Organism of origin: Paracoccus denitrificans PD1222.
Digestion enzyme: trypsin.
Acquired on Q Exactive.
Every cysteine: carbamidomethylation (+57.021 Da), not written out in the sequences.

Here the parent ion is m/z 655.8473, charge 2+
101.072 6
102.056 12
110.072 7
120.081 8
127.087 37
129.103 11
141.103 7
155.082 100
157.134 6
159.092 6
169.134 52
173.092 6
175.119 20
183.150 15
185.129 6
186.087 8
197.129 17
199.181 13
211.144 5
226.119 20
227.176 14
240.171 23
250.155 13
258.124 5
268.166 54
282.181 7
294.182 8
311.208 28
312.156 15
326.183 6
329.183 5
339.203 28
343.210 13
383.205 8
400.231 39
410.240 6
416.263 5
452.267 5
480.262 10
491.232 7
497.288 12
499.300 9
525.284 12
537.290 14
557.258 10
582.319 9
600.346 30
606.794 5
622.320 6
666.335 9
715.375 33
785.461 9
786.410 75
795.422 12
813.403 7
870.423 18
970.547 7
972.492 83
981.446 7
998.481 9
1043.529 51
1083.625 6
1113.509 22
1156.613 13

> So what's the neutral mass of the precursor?
By the relation M = (m/z − 1.00728) × 2, M is 1309.680 Da.

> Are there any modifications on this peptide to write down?
No.

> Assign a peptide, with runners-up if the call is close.
1. GPLAWADTVGPAR, secure

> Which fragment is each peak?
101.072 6 unassigned
102.056 12 unassigned
110.072 7 unassigned
120.081 8 unassigned
127.087 37 a2
129.103 11 unassigned
141.103 7 unassigned
155.082 100 b2
157.134 6 internal LA-CO
159.092 6 immonium W
169.134 52 unassigned
173.092 6 unassigned
175.119 20 y1
183.150 15 internal PL-CO
185.129 6 internal LA
186.087 8 unassigned
197.129 17 unassigned
199.181 13 unassigned
211.144 5 internal PL
226.119 20 internal GPA
227.176 14 unassigned
240.171 23 a3
250.155 13 b3-H2O
258.124 5 internal AW
268.166 54 b3
282.181 7 internal PLA
294.182 8 unassigned
311.208 28 a4
312.156 15 unassigned
326.183 6 y3-NH3
329.183 5 unassigned
339.203 28 b4
343.210 13 y3
383.205 8 y4-NH3
400.231 39 y4
410.240 6 unassigned
416.263 5 unassigned
452.267 5 unassigned
480.262 10 unassigned
491.232 7 unassigned
497.288 12 a5
499.300 9 y5
525.284 12 b5
537.290 14 unassigned
557.258 10 unassigned
582.319 9 unassigned
600.346 30 y6
606.794 5 unassigned
622.320 6 unassigned
666.335 9 unassigned
715.375 33 y7
785.461 9 unassigned
786.410 75 y8
795.422 12 unassigned
813.403 7 unassigned
870.423 18 unassigned
970.547 7 unassigned
972.492 83 y9
981.446 7 unassigned
998.481 9 unassigned
1043.529 51 y10
1083.625 6 unassigned
1113.509 22 unassigned
1156.613 13 y11
Apparently also in the isolation window: LLLGQGQALIQR (2+), giving b2 = 227.176, y3 = 416.263, y7 = 785.461, y9 = 970.547, y10 = 1083.625